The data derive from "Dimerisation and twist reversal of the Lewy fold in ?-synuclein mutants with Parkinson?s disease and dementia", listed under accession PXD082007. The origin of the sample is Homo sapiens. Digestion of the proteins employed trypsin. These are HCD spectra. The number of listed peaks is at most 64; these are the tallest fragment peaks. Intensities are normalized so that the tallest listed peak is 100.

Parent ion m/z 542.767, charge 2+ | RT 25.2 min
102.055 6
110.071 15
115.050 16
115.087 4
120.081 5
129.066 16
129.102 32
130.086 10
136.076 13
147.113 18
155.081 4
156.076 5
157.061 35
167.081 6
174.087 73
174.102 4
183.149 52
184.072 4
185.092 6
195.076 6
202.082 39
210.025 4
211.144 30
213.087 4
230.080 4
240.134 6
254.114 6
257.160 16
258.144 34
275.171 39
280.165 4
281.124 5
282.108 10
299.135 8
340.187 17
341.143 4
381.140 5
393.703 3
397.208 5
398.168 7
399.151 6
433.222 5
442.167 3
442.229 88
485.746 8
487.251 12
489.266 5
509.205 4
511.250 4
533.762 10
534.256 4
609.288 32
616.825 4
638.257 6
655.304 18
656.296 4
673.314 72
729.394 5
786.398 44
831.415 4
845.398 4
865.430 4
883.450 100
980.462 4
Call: NSPLEGPDQK (near certain)
Elemental formula: C45H73N13O18
Intensity explained: 81%
Annotation:
ion	m/z
Imm-E	102.055
y_1-H2O+	129.102
y_1-NH3+	130.086
y_1+	147.113
int GP	155.081
int SP-H2O	167.081
a_2+	174.087
int PL-CO	183.149
b_2-H2O+	184.072
int SP	185.092
b_2+	202.082
int PL	211.144
int PD	213.087
y_2-H2O+	257.160
y_2-NH3+	258.144
y_2+	275.171
b_3-H2O+	281.124
b_3-NH3+	282.108
b_3+	299.135
int PLE	340.187
int PDQ	341.143
y_7++	393.703
int PLEG	397.208
int GPDQ	398.168
int EGPD	399.151
y_8-H2O++	433.222
y_8++	442.229
y_9++	485.746
y_4+	487.251
prec-H2O++	533.762
prec-NH3++	534.256
int PLEGPD	609.288
y_6-H2O+	655.304
y_6+	673.314
y_7+	786.398
y_8+	883.450